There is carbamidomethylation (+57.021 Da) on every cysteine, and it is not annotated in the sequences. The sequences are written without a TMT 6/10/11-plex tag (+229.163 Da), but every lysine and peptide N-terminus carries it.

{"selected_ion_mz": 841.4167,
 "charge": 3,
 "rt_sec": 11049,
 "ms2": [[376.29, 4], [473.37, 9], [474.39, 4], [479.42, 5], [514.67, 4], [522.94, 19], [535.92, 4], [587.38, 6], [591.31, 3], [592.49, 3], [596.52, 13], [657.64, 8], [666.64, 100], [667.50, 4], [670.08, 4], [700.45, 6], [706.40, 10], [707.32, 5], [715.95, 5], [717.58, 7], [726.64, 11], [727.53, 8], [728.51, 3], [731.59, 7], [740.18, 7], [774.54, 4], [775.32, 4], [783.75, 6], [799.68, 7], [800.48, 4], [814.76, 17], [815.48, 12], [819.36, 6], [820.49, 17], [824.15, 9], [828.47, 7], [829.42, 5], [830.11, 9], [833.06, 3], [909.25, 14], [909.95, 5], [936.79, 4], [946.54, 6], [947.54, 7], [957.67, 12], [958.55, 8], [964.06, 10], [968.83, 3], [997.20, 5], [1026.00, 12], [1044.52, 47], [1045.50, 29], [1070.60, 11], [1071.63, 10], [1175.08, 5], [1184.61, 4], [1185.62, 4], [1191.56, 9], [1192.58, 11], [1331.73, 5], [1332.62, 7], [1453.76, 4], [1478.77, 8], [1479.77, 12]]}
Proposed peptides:
  EEVLQELNM(ox)FPQLDDEATR, 99%
Modifications: oxidation on M9 | Chemical formula: C105[13C]4H173N26[15N]O39S | Calculated monoisotopic mass: 2521.2209 Da | Mass error: +2.9 ppm | Matched intensity: 55% | Bonds covered: 11 of 18 | Protein's organism: Homo sapiens | Observed mass: 2521.228 Da | Order taken from the database: E1-V3, E6-L7, D15-R19
What each peak is:
522.94 → y9++
587.38 → b3
591.31 → y5
596.52 → y10++
666.64 → b9++
700.45 → b4
706.40 → y6
707.32 → y6 13C
726.64 → y12++
819.36 → y7
828.47 → b5
829.42 → b5 13C
909.25 → b13++
947.54 → y8
957.67 → b14-H2O++ or b6
1044.52 → y9
1045.50 → y9 13C
1070.60 → b7
1184.61 → b8
1191.56 → y10
1331.73 → b9
1478.77 → b10

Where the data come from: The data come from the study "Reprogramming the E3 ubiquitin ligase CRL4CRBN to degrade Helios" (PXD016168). Sample source (organism): Homo sapiens. The sample: run type: fraction series; strain: Jurkat; material: cells; health: T-cell acute lymphoblastic leukemia cell line; time: 4 hours; tmt channels: vehicle (DMSO) x3, ALV1 1 µM, ALV2 1 µM; fraction: 7. The digesting enzyme was trypsin. Recorded with CID fragmentation (instrument: Orbitrap Fusion Lumos). Fragments were measured at unit resolution, so match them within 0.5 m/z.